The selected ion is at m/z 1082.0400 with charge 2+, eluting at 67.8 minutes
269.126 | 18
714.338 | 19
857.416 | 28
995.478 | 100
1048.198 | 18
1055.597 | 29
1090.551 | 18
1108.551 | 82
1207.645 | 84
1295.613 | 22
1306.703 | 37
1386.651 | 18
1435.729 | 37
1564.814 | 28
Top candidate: LEAVEGEEVVLPAWYTMAR - strong
Chemical formula: C98H151N23O30S
Share of listed intensity explained: 72%
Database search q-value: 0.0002
Protein's organism: Mus musculus
Measured neutral mass: 2162.065 Da
Stretches of unproven order: L1-G6, P12-R19
Labelled peaks: y8 (995.48); y10 (1207.65); y9 (1108.55); y11 (1306.70); y12 (1435.73); y13 (1564.81); y9-H2O (1090.55)

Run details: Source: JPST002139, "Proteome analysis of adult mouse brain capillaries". Species of origin: Mus musculus. The study sets up a method to isolate brain capillaries from a single mouse brain for proteomic analysis of the blood-brain barrier. This deposit holds the adult mouse data: brain capillary fractions and whole brain lysates, later compared with neonatal capillary fractions. The protein sample was treated with trypsin for digestion. Measured on TripleTOF 5600.